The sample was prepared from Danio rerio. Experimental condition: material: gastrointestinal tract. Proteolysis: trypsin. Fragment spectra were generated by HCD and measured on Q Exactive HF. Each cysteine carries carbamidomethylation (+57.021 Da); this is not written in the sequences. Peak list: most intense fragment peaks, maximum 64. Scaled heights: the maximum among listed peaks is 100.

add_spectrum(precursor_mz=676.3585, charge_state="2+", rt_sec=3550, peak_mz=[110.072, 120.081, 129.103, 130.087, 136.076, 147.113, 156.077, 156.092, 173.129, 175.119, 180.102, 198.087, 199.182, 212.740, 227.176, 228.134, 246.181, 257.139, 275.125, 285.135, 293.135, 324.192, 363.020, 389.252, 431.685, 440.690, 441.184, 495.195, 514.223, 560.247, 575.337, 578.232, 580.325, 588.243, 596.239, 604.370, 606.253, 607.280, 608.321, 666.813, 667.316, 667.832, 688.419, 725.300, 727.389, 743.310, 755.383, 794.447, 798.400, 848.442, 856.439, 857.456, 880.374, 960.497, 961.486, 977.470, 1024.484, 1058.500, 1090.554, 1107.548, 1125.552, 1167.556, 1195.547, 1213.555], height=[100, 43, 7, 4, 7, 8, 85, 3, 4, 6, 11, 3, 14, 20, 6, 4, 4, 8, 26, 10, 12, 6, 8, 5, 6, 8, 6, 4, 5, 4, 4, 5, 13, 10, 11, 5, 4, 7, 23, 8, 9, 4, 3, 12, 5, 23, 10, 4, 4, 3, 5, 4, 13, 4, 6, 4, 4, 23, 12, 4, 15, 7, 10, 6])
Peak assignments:
  147.113 y1
  246.181 y2
  794.447 y7
  1024.484 y9
  1125.552 y10
  227.176 b2
  129.103 y1-H2O
  130.087 y1-NH3
  1107.548 y10-H2O
  199.182 a2
  667.832 p-NH3^2
  120.081 imm. F
Matches:
- ILTDDNFSSIVK (0.75)